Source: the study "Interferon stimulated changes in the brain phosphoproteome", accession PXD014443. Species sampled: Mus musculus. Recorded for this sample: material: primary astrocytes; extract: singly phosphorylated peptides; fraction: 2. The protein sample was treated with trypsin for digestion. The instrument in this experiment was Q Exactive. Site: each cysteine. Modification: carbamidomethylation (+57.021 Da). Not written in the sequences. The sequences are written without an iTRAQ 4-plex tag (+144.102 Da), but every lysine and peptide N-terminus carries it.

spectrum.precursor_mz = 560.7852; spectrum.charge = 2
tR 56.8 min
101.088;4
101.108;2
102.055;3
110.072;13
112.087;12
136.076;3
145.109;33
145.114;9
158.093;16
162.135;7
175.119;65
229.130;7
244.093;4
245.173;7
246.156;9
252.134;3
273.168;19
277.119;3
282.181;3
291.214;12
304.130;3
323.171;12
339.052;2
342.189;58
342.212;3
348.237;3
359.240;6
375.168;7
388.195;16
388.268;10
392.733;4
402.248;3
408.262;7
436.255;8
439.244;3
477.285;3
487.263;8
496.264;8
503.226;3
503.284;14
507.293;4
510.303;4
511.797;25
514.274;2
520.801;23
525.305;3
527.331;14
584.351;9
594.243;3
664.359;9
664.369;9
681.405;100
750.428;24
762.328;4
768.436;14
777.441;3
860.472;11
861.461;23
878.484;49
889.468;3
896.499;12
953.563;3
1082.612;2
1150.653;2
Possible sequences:
  QS[Phospho]PGPALAR (confident)
Modified residues: phosphorylation on S2 | Formula: C42[13C]3H78N14[15N]O16P | Cleavages seen: 7 of 8 | Protein: Forkhead box protein K1 (Foxk1, P42128) | Observed mass: 1119.556 Da | Residues the ladder does not order: P5-A6
Labelled peaks:
y7 681.405
y1 175.119
b2-98 342.189
cleaved tag 145.109
parent-98^2+ 511.797
y8-98 750.428
b1 273.168
y1-17 158.093
y5 527.331
PGPA internal 323.171
imm(R-17) 112.087
y2 246.156
y6 584.351
b6-98 664.359
PGPAL internal 436.255
b4-98 496.264
y2-17 229.130
a1 245.173
y3 359.240
PGPALA internal 507.293
b6 762.328
y5-17 510.303
PAL internal 282.181
y3-17 342.212
b7-98 777.441
PGP internal 252.134
b3-98 439.244
b4 594.243